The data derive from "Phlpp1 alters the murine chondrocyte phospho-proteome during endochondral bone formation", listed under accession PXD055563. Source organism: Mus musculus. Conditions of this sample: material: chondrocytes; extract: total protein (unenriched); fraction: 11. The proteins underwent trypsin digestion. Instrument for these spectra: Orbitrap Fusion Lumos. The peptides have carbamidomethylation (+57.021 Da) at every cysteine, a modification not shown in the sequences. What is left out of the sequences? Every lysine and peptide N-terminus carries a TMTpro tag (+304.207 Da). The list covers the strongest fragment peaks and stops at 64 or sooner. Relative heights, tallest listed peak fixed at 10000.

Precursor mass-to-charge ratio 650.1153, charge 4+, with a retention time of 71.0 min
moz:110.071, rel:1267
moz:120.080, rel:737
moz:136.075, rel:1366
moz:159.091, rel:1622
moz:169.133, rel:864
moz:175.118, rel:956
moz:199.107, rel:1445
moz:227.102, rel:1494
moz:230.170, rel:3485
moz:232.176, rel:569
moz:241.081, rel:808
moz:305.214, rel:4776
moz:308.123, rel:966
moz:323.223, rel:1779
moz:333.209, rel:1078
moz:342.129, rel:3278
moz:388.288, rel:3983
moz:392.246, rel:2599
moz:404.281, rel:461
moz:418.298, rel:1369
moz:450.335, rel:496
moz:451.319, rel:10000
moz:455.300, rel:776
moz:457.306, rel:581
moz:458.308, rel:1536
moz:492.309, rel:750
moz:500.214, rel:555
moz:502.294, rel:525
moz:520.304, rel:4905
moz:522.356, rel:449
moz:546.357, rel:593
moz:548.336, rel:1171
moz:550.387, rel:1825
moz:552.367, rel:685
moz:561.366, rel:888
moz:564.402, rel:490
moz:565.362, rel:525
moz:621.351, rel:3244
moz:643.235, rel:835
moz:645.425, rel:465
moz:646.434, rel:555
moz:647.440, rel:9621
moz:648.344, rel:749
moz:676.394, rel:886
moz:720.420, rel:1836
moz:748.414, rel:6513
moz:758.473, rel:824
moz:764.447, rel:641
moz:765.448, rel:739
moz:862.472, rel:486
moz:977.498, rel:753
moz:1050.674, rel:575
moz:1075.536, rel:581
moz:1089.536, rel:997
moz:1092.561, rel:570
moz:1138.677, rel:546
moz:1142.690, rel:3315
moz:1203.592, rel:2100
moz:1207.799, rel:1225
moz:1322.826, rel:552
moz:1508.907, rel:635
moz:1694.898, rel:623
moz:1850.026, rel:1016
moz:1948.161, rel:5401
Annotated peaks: 451.319 -> y1, 647.440 -> y3, 748.414 -> b4, 520.304 -> b2, 305.214 -> cleaved tag, 342.129 -> int. PED, 621.351 -> a3, 392.246 -> b1, 720.420 -> a4, 550.387 -> y2, 159.091 -> Imm-W, 227.102 -> int. PE, 199.107 -> int. PE-CO, 1207.799 -> y5, 548.336 -> int. DK, 1850.026 -> y10, 1089.536 -> b7, 561.366 -> int. KQ, 676.394 -> int. DKQ, 643.235 -> int. PEDWD, 758.473 -> y4-NH3, 492.309 -> a2, 1508.907 -> y7, 1075.536 -> int. PEDWDK, 1322.826 -> y6, 502.294 -> b2-H2O, 862.472 -> int. WDKQ
Interpretation: SQEVPEDWDKQPVK 0.99
Chemical formula: C98[13C]21H188N22[15N]6O35
Theoretical neutral mass: 2596.4319 Da
Mass error: +0.1 ppm
Explained intensity: 60%
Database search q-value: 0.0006
Source protein: Protein disulfide-isomerase (P4hb, P09103)
Residues: 359-372
Organism: Mus musculus
Specificity: one end was not made by the enzyme